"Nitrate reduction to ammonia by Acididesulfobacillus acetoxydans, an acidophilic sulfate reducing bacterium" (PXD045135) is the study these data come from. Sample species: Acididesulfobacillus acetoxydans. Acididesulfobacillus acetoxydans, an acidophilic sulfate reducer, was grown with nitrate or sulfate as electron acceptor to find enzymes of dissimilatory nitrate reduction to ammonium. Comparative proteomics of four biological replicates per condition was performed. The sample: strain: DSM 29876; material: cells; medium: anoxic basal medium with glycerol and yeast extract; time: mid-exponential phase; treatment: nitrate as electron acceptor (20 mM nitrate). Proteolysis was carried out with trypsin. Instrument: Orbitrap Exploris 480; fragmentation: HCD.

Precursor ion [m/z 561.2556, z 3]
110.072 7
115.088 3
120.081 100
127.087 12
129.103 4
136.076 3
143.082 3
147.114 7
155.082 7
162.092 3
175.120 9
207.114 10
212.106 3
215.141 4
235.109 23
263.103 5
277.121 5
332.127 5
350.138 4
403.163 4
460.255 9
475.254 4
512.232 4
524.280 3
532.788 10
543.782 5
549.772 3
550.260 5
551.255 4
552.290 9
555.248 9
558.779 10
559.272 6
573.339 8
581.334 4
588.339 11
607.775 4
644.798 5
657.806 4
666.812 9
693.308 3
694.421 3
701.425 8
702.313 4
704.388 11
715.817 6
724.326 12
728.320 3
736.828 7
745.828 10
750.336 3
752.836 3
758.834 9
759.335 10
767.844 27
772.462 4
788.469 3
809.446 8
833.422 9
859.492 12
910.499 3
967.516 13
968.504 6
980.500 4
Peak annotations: nothing assigned
Candidates, best first: no reliable match
Observed mass: 1680.745 Da